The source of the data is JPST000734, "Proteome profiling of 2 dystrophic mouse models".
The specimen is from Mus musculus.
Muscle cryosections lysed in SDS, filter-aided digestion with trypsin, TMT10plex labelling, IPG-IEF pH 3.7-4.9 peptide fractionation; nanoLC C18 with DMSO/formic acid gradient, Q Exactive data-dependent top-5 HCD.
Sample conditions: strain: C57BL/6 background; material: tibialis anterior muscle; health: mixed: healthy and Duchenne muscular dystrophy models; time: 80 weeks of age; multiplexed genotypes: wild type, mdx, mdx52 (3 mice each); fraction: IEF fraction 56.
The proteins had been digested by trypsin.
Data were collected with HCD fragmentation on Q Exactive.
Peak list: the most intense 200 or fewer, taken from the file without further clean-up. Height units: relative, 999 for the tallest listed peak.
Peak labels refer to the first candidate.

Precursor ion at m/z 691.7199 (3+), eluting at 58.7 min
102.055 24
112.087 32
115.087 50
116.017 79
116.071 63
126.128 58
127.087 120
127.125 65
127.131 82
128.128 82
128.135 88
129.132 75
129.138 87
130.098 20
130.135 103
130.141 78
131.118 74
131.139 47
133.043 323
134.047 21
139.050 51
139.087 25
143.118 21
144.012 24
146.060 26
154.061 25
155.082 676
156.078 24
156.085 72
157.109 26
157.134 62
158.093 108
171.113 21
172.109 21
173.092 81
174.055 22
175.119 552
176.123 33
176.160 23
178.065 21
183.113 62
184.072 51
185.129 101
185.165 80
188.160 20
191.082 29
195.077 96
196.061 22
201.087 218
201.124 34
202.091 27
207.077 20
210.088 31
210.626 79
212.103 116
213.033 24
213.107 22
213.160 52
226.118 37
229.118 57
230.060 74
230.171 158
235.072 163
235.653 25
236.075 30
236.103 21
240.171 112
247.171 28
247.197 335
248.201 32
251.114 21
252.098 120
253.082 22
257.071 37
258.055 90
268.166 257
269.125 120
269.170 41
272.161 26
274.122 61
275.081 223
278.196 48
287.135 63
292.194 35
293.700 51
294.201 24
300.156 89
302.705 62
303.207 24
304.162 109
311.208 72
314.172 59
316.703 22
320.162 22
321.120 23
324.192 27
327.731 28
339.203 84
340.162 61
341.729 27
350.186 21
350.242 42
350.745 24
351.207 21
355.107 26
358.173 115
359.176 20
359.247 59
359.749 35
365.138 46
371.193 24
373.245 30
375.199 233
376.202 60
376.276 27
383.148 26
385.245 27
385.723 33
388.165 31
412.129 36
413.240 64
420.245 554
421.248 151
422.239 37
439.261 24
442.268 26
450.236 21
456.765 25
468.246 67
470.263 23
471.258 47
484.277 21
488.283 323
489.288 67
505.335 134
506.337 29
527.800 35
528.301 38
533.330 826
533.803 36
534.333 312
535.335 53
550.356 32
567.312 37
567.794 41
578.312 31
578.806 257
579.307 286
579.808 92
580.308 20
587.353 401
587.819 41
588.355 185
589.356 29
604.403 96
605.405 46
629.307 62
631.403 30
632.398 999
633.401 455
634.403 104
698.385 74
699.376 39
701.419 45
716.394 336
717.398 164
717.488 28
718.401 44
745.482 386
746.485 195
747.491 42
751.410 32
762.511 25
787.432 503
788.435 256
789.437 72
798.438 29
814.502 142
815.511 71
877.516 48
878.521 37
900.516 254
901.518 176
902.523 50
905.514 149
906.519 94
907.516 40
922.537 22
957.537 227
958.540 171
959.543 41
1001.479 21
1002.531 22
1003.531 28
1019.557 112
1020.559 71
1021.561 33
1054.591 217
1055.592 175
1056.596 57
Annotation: 175.119 = y1 | 304.162 = y2 | 375.199 = y3 | 488.283 = y4 | 587.353 = y5 | 716.394 = y6 | 787.432 = y7 | 900.516 = y8 | 957.537 = y9 | 1054.591 = y10 | 527.800 = y10++ | 420.245 = b1 | 533.330 = b2 | 632.398 = b3 | 745.482 = b4 | 905.514 = b5 | 1019.557 = b6 | 157.109 = y1-H2O | 158.093 = y1-NH3 | 287.135 = y2-NH3 | 358.173 = y3-NH3 | 471.258 = y4-NH3 | 698.385 = y6-H2O | 350.186 = y6-NH3++ | 470.263 = y9-H2O++ | 1002.531 = b6-NH3 | 505.335 = a2 | 604.403 = a3 | 717.488 = a4 | 877.516 = a5 | 127.087 = internal PG-CO | 143.118 = internal GL-CO | 155.082 = internal PG | 157.134 = internal LA-CO | 171.113 = internal GL | 173.092 = internal AE-CO | 185.129 = internal LA | 185.165 = internal LV-CO | 201.087 = internal AE | 201.124 = internal EV-CO | 212.103 = internal NP | 213.160 = internal LV | 229.118 = internal EV | 268.166 = internal PGL | 269.125 = internal NPG | 274.122 = internal LC(+57.02) | 275.081 = internal C(+57.02)N | 300.156 = internal AEV | 314.172 = internal LAE | 339.203 = internal PGLA | 371.193 = internal GLAE | 388.165 = internal LC(+57.02)N | 413.240 = internal LAEV | 468.246 = internal PGLAE | 567.312 = internal PGLAEV | 102.055 = immonium E | 112.087 = immonium R-NH3 | 133.043 = immonium C(cam) | 230.171 = tag ion | 126.128 = tag reporter | 127.125 = tag reporter | 127.131 = tag reporter | 128.128 = tag reporter | 128.135 = tag reporter | 129.132 = tag reporter | 129.138 = tag reporter | 130.135 = tag reporter | 130.141 = tag reporter | 131.139 = tag reporter | 134.047 = immonium C(cam) isotope | 156.085 = internal PG isotope | 176.123 = y1 isotope | 202.091 = internal AE isotope | 213.107 = internal NP isotope | 269.170 = internal PGL isotope | 359.176 = y3-NH3 isotope | 376.202 = y3 isotope | 421.248 = b1 isotope | 489.288 = y4 isotope | 506.337 = a2 isotope | 528.301 = y10++ isotope | 534.333 = b2 isotope | 535.335 = b2 2nd isotope | 588.355 = y5 isotope | 589.356 = y5 2nd isotope | 605.405 = a3 isotope | 633.401 = b3 isotope | 634.403 = b3 2nd isotope | 717.398 = y6 isotope | 718.401 = y6 2nd isotope | 746.485 = b4 isotope | 747.491 = b4 2nd isotope | 788.435 = y7 isotope | 789.437 = y7 2nd isotope | 878.521 = a5 isotope | 901.518 = y8 isotope | 902.523 = y8 2nd isotope | 906.519 = b5 isotope | 907.516 = b5 2nd isotope | 958.540 = y9 isotope | 959.543 = y9 2nd isotope | 1020.559 = b6 isotope | 1021.561 = b6 2nd isotope | 1055.592 = y10 isotope | 1056.596 = y10 2nd isotope
Proposed sequence: (+229.16)-W(+3.99)LVLC(+57.02)NPGLAEVIAER
Assignment confidence: 90%
Competing matches: none close
Elemental formula: C90[13C]4H154N23[15N]O26S | Calculated mass: 2072.1291 Da | Precursor error: +4.2 ppm | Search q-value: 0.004 | Protein's organism: Mus musculus | Neutral mass: 2072.138 Da